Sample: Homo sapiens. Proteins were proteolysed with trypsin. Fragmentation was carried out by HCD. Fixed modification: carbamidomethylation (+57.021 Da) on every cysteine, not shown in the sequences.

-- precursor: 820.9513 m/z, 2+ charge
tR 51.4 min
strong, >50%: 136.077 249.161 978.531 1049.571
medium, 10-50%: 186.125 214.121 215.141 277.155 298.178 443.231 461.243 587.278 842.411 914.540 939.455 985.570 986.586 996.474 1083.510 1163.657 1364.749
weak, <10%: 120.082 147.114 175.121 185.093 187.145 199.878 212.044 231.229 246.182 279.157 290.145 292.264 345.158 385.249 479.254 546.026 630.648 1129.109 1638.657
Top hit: YITTIAGVM[Oxidation]TLSQVK (90%)
Monoisotopic mass: 1639.8855 Da | Mass error: +1.6 ppm | Matched intensity: 59% | Bonds covered: 6 of 14 | Source protein: Tumor necrosis factor receptor superfamily member 6 (FAS, P25445) | Protein positions: 232-246 | Organism: Homo sapiens | Order taken from the database: Y1-I2, G7-Q13
Fragment ions: 1049.57: y10, 249.16: a2, 978.53: y9, 136.08: Y immonium, 277.16: b2, 461.24: b4-H2O, 914.54: y9-CH4SO, 985.57: y10-CH4SO, 1364.75: y13, 215.14: int(IT), 246.18: y2, 479.25: b4, 147.11: y1, 187.15: int(IT-CO)